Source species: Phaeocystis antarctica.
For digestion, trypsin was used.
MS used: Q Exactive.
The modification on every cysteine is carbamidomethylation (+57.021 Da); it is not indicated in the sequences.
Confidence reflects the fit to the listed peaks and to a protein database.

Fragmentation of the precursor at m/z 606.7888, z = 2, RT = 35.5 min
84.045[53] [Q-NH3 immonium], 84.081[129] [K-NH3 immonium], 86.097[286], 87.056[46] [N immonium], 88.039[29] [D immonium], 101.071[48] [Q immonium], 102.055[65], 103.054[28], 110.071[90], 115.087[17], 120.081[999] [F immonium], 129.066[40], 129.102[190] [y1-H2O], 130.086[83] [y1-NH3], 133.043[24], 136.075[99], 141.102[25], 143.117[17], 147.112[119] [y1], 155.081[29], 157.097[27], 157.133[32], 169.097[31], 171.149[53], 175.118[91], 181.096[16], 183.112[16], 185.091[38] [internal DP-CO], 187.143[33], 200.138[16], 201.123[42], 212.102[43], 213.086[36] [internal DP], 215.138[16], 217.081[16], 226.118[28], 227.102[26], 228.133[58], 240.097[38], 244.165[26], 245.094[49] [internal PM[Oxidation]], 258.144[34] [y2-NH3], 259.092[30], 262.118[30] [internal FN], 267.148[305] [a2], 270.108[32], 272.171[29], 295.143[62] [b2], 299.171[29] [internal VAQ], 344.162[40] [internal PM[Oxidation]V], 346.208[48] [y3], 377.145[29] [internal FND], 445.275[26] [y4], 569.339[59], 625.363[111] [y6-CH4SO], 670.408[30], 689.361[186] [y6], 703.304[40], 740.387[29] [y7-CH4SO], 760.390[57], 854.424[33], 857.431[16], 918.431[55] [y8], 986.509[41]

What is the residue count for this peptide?
10 residues long.

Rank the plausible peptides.
FFNDPM[Oxidation]VAQK (confidence 99%)